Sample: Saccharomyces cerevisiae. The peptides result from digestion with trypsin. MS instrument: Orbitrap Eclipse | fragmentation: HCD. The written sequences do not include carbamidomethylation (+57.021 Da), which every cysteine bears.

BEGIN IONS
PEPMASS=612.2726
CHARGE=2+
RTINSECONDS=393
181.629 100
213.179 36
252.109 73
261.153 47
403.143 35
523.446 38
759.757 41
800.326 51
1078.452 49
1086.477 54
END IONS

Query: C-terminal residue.
Lysine, K.

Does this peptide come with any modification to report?
No, there is none to report.

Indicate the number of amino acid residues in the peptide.
Residue count: 9.

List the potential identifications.
1. HNYQEQYNK (confidence 98%)

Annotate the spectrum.
252.109 (b2) | 261.153 (y2) | 800.326 (b6) | 1086.477 (y8)

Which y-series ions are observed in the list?
y2 and y8.

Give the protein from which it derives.
Protease A inhibitor 3 (PAI3, P01094), residues 51 to 59.

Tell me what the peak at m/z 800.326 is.
The peak at m/z 800.326 belongs to b6, i.e. the first 6 residues (HNYQEQ), charge 1+.